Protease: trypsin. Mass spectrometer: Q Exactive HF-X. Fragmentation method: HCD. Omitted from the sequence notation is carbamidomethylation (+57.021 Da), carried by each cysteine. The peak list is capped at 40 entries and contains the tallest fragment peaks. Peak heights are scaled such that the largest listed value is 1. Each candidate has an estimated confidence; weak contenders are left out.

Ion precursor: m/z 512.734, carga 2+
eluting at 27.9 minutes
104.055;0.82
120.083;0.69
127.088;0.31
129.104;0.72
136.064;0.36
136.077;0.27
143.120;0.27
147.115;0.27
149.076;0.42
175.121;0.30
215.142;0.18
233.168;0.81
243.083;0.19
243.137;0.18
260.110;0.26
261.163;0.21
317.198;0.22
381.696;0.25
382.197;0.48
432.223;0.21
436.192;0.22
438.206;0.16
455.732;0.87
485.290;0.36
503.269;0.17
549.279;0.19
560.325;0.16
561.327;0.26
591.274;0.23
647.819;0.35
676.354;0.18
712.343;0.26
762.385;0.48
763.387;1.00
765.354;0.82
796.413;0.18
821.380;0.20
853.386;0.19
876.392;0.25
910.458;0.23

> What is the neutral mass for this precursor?
1023.453 Da, from (m/z − 1.00728) × 2.

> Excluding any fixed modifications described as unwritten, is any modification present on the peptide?
No modifications to list.

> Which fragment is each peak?
147.115 y1, 436.192 y3, 549.279 y4, 765.354 y6, 260.110 b2, 129.104 y1-H2O, 876.392 y7-NH3, 438.206 y7-H2O²⁺, 243.083 b2-NH3, 104.055 Imm-M

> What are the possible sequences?
MQSELCEK (0.99)
Likely interfering peptide: LFSDKDAAR, 2+, precursor 511.77. Ions: 175.121 y1, 261.163 b2, 317.198 y3, 432.223 y4, 560.325 y5, 762.385 y7